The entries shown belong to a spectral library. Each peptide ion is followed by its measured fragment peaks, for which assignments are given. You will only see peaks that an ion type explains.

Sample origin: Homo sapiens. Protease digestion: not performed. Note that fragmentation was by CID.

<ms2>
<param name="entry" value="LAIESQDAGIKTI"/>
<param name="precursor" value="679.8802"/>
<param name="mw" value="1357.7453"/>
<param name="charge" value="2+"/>
<mz>233.146 361.243 531.346 587.819 602.381 605.321 614.331 642.347 670.878 757.368 885.423 932.507 980.494 998.514 1061.540 1126.612</mz>
<y>14 61 15 40 22 27 50 12 48 18 11 38 19 100 22 32</y>
<assignment>"y2" "y3" "y5" "y11++" "y6" "b12-H2O++" "b12++" "b6" "parent-H2O++" "b7" "b9" "y9" "b10-H2O" "b10" "y10" "b11"</assignment>
</ms2>
Estimated confidence: very high

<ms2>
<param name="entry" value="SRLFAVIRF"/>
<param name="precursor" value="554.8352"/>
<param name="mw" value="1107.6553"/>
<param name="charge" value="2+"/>
<mz>227.110 305.159 340.197 472.296 534.343 605.373 674.394 752.439 787.477 865.535</mz>
<y>39 42 31 100 28 25 54 61 47 64</y>
<assignment>"b2-NH3" "y2-NH3" "b3-NH3" "b8++" "y4" "y5" "b6" "y6" "b7" "y7"</assignment>
</ms2>
Estimated confidence: very high

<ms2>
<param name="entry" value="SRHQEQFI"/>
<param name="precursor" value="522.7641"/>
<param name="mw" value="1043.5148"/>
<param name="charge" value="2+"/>
<mz>244.137 279.171 319.652 375.167 381.199 383.684 389.219 407.230 448.213 448.705 457.218 509.259 513.763 514.254 638.301 646.315 664.326 766.360 913.419</mz>
<y>5 13 3 3 8 65 6 2 3 7 100 13 15 31 18 2 5 30 5</y>
<assignment>"b2" "y2" "b5++" "b6-NH3++" "b3" "b6++" "y3-H2O" "y3" "b7-H2O++" "b7-NH3++" "b7++" "b4" "parent-H2O++" "parent-NH3++" "b5" "y5-H2O" "y5" "b6" "b7"</assignment>
</ms2>
Estimated confidence: very high